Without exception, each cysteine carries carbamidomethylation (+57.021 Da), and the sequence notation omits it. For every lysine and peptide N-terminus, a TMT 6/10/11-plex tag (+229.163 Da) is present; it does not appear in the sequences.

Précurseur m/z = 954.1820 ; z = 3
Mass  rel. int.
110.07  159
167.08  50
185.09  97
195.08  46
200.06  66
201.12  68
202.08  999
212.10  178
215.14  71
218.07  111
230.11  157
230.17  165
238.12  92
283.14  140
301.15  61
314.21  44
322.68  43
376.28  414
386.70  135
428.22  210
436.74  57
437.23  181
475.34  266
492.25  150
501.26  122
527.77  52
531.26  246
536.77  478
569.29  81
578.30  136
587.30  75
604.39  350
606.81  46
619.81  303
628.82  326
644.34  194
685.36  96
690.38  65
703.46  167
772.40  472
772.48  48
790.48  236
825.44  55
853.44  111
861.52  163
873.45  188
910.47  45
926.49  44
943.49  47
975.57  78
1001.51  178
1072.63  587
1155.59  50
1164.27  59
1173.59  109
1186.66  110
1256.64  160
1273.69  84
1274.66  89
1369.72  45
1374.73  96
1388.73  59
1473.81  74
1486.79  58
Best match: DADLQTQATTIVTSNPNASVEVK (confident, 99%)
Modifications: only the fixed ones; Precursor mass error: +0.4 ppm; Matched intensity: 47%; Bonds covered: 17 of 22; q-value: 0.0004; Source protein: BON domain-containing protein (EU348_04810, A0A411DJK4); Protein positions: 27-49; Precursor neutral mass: 2859.524 Da; Termini: one end was not made by the enzyme; Order not shown by the fragments: D1-D3, A8-T9, T10-I11, N15-P16
Fragment matches: 201.12 (int. VT); 212.10 (int. NP); 215.14 (int. TI); 230.11 (int. QT); 230.17 (whole tag); 283.14 (int. PNA); 301.15 (int. TQA); 314.21 (int. TIV); 376.28 (y1); 475.34 (y2); 531.26 (b3); 604.39 (y3); 644.34 (b4); 703.46 (y4); 772.40 (b5); 772.48 (y5-H2O); 790.48 (y5); 861.52 (y6); 873.45 (b6); 975.57 (y7); 1001.51 (b7); 1155.59 (b9-H2O); 1173.59 (b9); 1186.66 (y9); 1256.64 (b10-H2O); 1273.69 (y10); 1369.72 (b11-H2O); 1374.73 (y11); 1473.81 (y12); 1486.79 (b12)

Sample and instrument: The biological source of the sample is Chryseobacterium sp. P567. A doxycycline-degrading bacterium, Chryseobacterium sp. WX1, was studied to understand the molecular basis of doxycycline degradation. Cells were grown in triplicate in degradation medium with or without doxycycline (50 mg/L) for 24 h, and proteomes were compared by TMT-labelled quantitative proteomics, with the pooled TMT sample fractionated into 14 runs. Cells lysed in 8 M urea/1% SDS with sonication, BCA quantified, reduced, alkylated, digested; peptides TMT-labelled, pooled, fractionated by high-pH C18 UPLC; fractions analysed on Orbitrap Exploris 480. The peptides come from proteins digested with trypsin. Instrument: Orbitrap Exploris 480; fragmentation: HCD.